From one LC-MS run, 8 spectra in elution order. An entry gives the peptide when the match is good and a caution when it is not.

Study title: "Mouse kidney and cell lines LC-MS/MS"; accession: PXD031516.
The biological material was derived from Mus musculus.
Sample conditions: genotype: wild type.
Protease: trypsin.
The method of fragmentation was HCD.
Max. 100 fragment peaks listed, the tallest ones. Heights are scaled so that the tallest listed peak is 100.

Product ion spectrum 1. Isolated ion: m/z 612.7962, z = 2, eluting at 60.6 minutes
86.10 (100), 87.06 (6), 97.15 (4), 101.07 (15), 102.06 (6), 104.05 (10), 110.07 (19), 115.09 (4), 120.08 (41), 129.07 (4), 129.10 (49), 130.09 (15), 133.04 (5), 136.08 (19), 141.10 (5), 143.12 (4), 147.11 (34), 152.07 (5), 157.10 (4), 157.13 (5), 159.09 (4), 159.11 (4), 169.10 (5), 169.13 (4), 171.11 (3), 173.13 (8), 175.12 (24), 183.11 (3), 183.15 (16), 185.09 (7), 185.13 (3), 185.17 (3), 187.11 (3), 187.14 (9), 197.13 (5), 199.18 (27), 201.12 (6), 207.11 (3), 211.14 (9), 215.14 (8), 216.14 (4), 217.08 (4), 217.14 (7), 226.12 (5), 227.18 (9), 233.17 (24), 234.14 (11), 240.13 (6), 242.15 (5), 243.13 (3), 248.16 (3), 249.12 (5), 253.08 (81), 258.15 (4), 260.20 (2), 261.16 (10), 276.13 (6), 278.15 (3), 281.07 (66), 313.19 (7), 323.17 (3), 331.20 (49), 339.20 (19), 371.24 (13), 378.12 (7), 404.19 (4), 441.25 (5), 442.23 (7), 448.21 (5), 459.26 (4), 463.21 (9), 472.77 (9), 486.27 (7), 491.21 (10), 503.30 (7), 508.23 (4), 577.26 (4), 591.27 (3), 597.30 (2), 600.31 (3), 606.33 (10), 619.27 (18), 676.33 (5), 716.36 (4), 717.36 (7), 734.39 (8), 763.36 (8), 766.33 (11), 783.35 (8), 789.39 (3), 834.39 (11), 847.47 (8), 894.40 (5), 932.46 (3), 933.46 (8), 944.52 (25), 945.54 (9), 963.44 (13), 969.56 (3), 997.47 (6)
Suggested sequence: C[Pyro-carbamidomethyl]HPLQFQPSK
Probability: 75%
Fragment ions:
- y1, 147.11
- y2, 234.14
- y3, 331.20
- y4, 459.26
- y5, 606.33
- y6, 734.39
- y7, 847.47
- y8, 944.52
- y8++, 472.77
- b2, 281.07
- b3, 378.12
- b4, 491.21
- b5, 619.27
- b6, 766.33
- b7, 894.40
- y1-H2O, 129.10
- y1-NH3, 130.09
- y2-H2O, 216.14
- y3-H2O, 313.19
- y4-H2O, 441.25
- y4-NH3, 442.23
- y6-NH3, 717.36
- a2, 253.08
- a4, 463.21
- a5, 591.27
- internal PS-CO, 157.10
- internal PL-CO, 183.15
- internal PS, 185.09
- internal PL, 211.14
- internal QP, 226.12
- internal LQ, 242.15
- internal QF, 276.13
- internal PLQ, 339.20
- internal QFQ, 404.19
- internal PLQF, 486.27
- L/I immonium, 86.10
- Q immonium, 101.07
- H immonium, 110.07
- F immonium, 120.08

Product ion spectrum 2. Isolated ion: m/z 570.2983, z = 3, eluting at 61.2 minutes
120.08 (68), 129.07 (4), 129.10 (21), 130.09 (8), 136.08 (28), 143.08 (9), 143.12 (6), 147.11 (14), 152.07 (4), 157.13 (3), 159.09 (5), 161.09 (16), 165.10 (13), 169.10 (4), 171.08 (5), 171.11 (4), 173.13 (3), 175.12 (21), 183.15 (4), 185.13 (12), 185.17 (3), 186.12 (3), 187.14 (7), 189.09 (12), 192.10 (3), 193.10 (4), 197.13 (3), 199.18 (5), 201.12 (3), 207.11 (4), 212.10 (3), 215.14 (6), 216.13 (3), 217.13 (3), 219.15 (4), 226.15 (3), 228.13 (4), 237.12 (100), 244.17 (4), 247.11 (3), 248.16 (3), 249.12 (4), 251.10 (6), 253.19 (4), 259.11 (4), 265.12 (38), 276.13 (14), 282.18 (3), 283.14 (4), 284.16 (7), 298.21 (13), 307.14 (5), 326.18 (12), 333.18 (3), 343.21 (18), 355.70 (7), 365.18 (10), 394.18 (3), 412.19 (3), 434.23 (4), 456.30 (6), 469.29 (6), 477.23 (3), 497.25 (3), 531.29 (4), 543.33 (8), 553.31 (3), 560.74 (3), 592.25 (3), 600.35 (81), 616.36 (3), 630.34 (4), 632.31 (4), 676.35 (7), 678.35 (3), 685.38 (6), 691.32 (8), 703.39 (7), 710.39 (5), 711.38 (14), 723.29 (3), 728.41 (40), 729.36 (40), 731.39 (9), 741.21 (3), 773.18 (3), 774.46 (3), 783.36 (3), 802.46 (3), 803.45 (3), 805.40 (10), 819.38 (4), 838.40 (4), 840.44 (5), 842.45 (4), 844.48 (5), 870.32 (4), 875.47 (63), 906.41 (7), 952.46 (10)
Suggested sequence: RVNVFSVSQC[Carbamidomethyl]ENIR at M+1
Probability: 55%
Fragment ions:
- y1, 175.12
- y4, 531.29
- y5, 691.32
- y6, 819.38
- y7, 906.41
- b4, 469.29
- b5, 616.36
- b6, 703.39
- b7, 802.46
- b2-NH3++, 120.08
- b6-H2O, 685.38
- a7, 774.46

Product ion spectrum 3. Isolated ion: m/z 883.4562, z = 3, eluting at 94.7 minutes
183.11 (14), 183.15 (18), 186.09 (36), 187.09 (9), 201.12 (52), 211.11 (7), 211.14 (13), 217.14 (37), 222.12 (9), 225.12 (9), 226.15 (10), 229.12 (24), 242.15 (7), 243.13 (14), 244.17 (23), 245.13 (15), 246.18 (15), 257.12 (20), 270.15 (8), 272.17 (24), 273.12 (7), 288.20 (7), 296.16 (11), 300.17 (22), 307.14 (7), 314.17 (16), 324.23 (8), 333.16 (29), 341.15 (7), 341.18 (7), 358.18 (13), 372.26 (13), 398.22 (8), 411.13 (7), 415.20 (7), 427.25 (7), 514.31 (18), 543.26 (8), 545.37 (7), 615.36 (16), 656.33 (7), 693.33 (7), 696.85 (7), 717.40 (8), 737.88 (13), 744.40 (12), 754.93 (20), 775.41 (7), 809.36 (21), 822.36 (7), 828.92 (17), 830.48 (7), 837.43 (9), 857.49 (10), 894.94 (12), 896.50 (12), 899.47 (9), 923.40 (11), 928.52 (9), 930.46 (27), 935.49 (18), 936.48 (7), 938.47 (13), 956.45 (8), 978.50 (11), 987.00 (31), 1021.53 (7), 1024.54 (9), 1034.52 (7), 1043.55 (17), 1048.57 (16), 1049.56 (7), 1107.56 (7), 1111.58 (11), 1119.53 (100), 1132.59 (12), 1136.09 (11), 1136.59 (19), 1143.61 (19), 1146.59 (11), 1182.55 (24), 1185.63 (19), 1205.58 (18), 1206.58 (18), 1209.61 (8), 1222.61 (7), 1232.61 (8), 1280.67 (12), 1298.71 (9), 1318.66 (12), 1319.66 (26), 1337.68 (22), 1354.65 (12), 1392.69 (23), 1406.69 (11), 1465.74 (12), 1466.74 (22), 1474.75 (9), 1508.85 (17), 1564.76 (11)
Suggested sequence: EVFGQLLAN[Deamidated]QAHGHSQALEALQQR at M+2
Probability: 85%
Mods: deamidation on N9; Bonds covered: 16 of 23
Fragment ions:
- y5, 615.36
- y6, 744.40
- y7, 857.49
- y8, 928.52
- y10, 1143.61
- y11, 1280.67
- y12, 1337.68
- y13, 1474.75
- y13++, 737.88
- y15++, 837.43
- y16++, 894.94
- y17++, 930.46
- y18++, 987.00
- y19++, 1043.55
- y20++, 1107.56
- y21++, 1136.09
- y22++, 1209.61
- b2, 229.12
- y12-H2O, 1319.66
- y15-NH3++, 828.92
- y18-NH3++, 978.50
- y19-H2O++, 1034.52
- b2-H2O, 211.11
- b3-H2O, 358.18
- b4-H2O, 415.20
- b5-H2O, 543.26
- b6-H2O, 656.33
- b9-NH3, 956.45
- a2, 201.12
- internal ALE-H2O, 296.16
- internal ALE, 314.17
- internal FGQ, 333.16
- internal LEAL, 427.25
- y21++ M+1, 1136.59

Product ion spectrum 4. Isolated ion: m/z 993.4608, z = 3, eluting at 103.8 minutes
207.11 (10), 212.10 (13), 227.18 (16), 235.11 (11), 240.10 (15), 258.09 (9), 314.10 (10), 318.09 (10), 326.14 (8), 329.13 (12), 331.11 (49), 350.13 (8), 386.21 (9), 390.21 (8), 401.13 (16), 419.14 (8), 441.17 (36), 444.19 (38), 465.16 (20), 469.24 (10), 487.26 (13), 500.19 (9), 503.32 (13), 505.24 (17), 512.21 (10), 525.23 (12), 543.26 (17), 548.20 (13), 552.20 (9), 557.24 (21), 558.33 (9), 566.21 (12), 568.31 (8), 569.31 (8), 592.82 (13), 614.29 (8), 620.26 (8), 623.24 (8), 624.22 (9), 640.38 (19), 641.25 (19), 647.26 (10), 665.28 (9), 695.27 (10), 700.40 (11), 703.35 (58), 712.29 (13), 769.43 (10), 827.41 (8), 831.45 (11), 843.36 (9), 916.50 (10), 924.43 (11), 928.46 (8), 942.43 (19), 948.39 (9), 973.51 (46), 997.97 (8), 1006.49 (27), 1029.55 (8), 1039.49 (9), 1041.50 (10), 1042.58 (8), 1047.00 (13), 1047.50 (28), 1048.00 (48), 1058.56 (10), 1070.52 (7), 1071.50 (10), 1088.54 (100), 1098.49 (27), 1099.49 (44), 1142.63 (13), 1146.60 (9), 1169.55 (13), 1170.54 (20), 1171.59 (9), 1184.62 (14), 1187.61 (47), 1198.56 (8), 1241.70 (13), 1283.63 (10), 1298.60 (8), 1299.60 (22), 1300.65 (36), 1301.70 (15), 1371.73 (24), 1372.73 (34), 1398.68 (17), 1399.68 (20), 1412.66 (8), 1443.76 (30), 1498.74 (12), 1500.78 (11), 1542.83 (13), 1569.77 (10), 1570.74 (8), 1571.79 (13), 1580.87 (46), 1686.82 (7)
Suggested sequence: FSDDTVTAEPNNDAEALVN[Deamidated]GFEHSGLVK at M+1
Probability: 90%
Mods: deamidation on N19; Bonds covered: 17 of 27
Fragment ions:
- y5, 503.32
- y6, 640.38
- y7, 769.43
- y8, 916.50
- y9, 973.51
- y9++, 487.26
- y10, 1088.54
- y11, 1187.61
- y13, 1371.73
- y14, 1500.78
- y15, 1571.79
- y16, 1686.82
- y19++, 1006.49
- b2, 235.11
- b3, 350.13
- b4, 465.16
- b5, 566.21
- b6, 665.28
- y10-H2O, 1070.52
- y10-NH3, 1071.50
- y19-NH3++, 997.97
- b5-H2O, 548.20
- b6-H2O, 647.26
- b9-H2O, 948.39
- a2, 207.11
- internal SDD, 318.09
- internal PNN, 326.14
- internal SDDT, 419.14
- internal PNND, 441.17
- internal PNNDA, 512.21
- internal PNNDAE, 641.25
- y13 M+1, 1372.73

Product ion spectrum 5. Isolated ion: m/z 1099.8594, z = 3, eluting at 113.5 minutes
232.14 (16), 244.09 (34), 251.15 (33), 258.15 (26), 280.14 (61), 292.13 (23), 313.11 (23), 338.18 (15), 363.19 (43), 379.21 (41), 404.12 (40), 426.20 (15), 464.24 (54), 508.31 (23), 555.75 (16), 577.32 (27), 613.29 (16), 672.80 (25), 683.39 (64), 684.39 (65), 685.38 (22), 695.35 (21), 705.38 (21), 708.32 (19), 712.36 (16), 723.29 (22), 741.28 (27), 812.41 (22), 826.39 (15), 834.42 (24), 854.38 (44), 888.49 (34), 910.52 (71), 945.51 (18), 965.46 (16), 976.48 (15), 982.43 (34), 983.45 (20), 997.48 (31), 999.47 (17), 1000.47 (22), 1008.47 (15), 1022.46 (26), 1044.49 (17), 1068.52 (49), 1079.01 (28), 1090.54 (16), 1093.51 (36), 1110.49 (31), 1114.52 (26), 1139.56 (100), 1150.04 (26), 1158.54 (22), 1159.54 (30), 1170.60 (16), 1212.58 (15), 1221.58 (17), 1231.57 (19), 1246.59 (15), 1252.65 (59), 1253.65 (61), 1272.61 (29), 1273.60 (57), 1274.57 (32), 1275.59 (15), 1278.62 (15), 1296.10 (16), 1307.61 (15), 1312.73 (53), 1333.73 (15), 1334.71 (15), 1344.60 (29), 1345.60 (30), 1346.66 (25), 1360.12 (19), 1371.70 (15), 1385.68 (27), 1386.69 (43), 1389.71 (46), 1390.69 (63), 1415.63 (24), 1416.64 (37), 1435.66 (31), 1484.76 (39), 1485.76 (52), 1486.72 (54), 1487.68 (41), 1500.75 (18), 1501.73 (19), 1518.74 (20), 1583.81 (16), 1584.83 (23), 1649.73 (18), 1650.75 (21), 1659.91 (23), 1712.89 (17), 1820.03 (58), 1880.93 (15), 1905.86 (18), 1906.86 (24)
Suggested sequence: DQC[Carbamidomethyl]LSHLQQYAAAYQQ[Deamidated]HLAAYEQLTSEK at M+2
Probability: 75%
Not ruled out: DQC[Carbamidomethyl]LSHLQQYAAAYQ[Deamidated]QHLAAYEQLTSEK at M+2, 15%
Fragment ions (best match):
- y3, 363.19
- y4, 464.24
- y5, 577.32
- y6, 705.38
- y7, 834.42
- y8, 997.48
- y9, 1068.52
- y10, 1139.56
- y11, 1252.65
- y12, 1389.71
- y12++, 695.35
- y13, 1518.74
- y16, 1880.93
- y17++, 976.48
- y19++, 1093.51
- y21++, 1221.58
- y23++, 1346.66
- b2, 244.09
- b3, 404.12
- b6, 741.28
- b7, 854.38
- b8, 982.43
- b9, 1110.49
- b9++, 555.75
- b11, 1344.60
- b11++, 672.80
- b12, 1415.63
- b12++, 708.32
- b14, 1649.73
- b16, 1906.86
- b17++, 1022.46
- b18++, 1079.01
- b19++, 1114.52
- b20++, 1150.04
- b21++, 1231.57
- b22++, 1296.10
- b23++, 1360.12
- b24++, 1416.64
- y2-H2O, 258.15
- y12-H2O, 1371.70
- y13-H2O, 1500.75
- y13-NH3, 1501.73
- y21-H2O++, 1212.58
- b6-H2O, 723.29
- a7, 826.39
- internal HL, 251.15
- internal QY, 292.13
- internal LSH, 338.18
- internal HLQ, 379.21
- y11 M+1, 1253.65
- b11 M+1, 1345.60
- b14 M+1, 1650.75

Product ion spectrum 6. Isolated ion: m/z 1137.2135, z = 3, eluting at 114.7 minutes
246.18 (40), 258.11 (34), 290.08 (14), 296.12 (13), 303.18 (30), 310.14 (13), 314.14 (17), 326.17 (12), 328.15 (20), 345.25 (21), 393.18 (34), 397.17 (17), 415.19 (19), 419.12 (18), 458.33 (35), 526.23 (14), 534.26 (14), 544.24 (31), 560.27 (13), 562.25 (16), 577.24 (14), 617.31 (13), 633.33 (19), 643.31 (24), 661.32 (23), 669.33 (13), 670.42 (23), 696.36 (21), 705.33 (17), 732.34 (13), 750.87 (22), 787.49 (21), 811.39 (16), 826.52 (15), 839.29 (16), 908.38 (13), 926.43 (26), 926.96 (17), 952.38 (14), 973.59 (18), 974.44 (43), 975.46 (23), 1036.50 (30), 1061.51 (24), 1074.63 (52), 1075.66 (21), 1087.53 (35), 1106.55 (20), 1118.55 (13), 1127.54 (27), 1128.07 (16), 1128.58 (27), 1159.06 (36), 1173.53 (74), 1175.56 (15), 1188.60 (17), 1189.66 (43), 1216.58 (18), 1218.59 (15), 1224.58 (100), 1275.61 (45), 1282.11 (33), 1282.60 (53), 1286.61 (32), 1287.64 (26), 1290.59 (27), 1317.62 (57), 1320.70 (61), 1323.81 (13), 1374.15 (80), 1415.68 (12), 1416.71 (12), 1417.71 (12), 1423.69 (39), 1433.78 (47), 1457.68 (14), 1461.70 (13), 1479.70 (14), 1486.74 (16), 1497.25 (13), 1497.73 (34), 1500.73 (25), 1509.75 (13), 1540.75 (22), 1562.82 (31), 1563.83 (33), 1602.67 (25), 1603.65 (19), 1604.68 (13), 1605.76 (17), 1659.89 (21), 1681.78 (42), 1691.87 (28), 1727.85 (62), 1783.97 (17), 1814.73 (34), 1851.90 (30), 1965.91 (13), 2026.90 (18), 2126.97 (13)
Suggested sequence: TPESFVLADMPVRPEWHELPNQEWSEQR at M+2
Probability: 90%
Mods: none; Bonds covered: 13 of 27
Fragment ions:
- y2, 303.18
- y5, 705.33
- y9, 1173.53
- y10, 1286.61
- y18++, 1159.06
- y19++, 1224.58
- y20++, 1282.11
- y21++, 1317.62
- y22++, 1374.15
- y23++, 1423.69
- y24++, 1497.25
- y25++, 1540.75
- b3, 328.15
- b4, 415.19
- b5, 562.25
- b6, 661.32
- b12, 1287.64
- b18++, 1061.51
- y15-NH3++, 974.44
- b3-H2O, 310.14
- b4-H2O, 397.17
- b5-H2O, 544.24
- b6-H2O, 643.31
- b25-H2O++, 1479.70
- a5, 534.26
- a6, 633.33
- internal PES-H2O, 296.12
- internal PES, 314.14
- internal PESFV, 560.27

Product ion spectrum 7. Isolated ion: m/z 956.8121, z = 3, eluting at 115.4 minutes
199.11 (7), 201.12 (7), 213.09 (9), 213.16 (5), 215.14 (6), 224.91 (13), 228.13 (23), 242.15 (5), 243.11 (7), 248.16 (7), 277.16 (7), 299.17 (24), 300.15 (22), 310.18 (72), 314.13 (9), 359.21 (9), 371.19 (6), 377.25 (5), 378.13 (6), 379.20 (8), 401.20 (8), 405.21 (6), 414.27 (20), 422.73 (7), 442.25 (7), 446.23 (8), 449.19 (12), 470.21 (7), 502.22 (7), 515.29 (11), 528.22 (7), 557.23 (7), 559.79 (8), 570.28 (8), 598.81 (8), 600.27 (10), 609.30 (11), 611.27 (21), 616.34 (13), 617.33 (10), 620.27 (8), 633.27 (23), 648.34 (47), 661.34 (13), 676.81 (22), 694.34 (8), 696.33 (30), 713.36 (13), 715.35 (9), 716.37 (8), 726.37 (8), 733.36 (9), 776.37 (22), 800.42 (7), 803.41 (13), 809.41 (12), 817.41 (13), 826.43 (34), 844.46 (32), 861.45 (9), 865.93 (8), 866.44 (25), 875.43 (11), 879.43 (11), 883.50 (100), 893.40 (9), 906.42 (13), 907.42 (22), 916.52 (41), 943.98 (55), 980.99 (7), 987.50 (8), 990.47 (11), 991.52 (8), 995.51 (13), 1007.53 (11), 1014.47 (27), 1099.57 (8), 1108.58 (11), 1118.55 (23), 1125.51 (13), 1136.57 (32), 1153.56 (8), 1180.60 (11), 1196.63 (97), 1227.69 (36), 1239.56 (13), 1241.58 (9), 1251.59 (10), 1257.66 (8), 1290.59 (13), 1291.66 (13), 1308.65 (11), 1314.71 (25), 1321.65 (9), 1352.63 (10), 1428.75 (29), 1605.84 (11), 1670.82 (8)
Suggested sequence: RDIMSIYKEPPPGMFVVPDTVDMTK at M+2
Probability: 85%
Mods: none; Bonds covered: 10 of 24
Fragment ions:
- y2, 248.16
- y3, 379.20
- y6, 694.34
- y8, 906.42
- y15++, 817.41
- y16++, 865.93
- y22++, 1241.58
- b6, 716.37
- b7, 879.43
- b8, 1007.53
- b9, 1136.57
- b10++, 617.33
- b17++, 980.99
- y9-H2O, 987.50
- b9-H2O, 1118.55
- b9-H2O++, 559.79
- a9, 1108.58
- y8 M+1, 907.42

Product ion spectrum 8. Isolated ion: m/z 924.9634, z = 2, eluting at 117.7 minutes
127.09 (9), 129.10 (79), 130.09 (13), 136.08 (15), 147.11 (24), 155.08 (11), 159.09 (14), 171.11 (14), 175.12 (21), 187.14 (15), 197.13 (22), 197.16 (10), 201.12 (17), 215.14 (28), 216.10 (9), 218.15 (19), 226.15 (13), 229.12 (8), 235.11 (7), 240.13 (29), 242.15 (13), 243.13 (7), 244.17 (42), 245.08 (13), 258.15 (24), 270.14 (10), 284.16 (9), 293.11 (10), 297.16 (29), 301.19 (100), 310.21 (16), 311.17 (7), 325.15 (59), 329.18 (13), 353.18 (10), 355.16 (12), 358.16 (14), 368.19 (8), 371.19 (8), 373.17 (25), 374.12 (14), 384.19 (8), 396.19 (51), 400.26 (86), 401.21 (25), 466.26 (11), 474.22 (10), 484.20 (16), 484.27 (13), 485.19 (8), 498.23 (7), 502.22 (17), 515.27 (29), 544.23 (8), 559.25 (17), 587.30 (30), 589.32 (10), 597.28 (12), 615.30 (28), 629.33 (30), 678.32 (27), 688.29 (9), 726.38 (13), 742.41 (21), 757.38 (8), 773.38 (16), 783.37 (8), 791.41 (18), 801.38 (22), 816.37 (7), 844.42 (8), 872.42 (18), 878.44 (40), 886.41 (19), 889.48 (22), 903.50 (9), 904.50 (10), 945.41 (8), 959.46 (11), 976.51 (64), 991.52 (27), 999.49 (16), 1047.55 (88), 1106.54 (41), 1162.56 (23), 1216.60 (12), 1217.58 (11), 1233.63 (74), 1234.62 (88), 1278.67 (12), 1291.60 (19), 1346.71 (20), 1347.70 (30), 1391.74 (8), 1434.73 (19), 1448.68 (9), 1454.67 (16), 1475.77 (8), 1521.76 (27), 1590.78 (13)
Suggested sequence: KEDELWASFLNDVGPK at M+1
Probability: 99%
Mods: none; Bonds covered: 13 of 15
Fragment ions:
- y1, 147.11
- y2, 244.17
- y3, 301.19
- y4, 400.26
- y6, 629.33
- y7, 742.41
- y8, 889.48
- y9, 976.51
- y10, 1047.55
- y11, 1233.63
- y12, 1346.71
- y13, 1475.77
- y14, 1590.78
- b2, 258.15
- b3, 373.17
- b4, 502.22
- b5, 615.30
- b6, 801.38
- b7, 872.42
- b12, 1448.68
- y1-H2O, 129.10
- y1-NH3, 130.09
- y2-H2O, 226.15
- y3-NH3, 284.16
- y11-NH3, 1216.60
- b2-H2O, 240.13
- b3-H2O, 355.16
- b4-H2O, 484.20
- b4-NH3, 485.19
- b6-H2O, 783.37
- a4, 474.22
- a5, 587.30
- a6, 773.38
- a7, 844.42
- internal GP-CO, 127.09
- internal GP, 155.08
- internal EL-CO, 215.14
- internal SF, 235.11
- internal EL, 243.13
- internal ED, 245.08
- internal DEL, 358.16
- internal EDE, 374.12
- W immonium, 159.09